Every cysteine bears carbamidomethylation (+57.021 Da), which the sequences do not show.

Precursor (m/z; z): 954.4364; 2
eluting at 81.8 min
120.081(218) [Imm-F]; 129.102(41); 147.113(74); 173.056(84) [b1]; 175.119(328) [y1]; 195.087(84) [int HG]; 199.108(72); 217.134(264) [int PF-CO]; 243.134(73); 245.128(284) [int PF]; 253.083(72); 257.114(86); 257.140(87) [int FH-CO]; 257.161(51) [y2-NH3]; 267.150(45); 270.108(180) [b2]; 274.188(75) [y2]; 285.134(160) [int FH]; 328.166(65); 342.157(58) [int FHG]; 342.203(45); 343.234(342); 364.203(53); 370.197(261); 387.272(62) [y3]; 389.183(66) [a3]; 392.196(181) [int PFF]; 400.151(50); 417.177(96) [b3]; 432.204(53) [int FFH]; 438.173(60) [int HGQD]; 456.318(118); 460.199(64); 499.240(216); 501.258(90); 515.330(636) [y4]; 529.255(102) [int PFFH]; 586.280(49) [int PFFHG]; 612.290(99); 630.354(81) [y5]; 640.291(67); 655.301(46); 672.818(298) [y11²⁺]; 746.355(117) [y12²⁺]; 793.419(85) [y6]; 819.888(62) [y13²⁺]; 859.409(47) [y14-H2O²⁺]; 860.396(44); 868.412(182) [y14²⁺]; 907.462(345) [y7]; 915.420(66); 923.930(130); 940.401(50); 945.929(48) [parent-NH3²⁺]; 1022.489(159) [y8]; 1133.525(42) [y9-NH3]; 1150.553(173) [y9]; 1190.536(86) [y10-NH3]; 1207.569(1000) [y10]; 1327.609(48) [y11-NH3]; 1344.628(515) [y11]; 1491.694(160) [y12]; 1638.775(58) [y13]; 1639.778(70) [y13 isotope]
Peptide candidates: {"(carb)-EPFFHGQDNYDQLVR": "99%"}
Elemental formula: C85H118N24O27 | Precursor mass error: -0.8 ppm | Matched intensity: 75% | Bond coverage: 14 of 14 | Source protein: Casein kinase II subunit alpha' (CSNK2A2, P19784) | Position in protein: 231-245 | Protein's organism: Homo sapiens | Measured neutral mass: 1906.858 Da | Order not fixed by the main ion series: none

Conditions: The sample analysed here came from Homo sapiens. Cleavage enzyme: trypsin. The fragments were produced by HCD.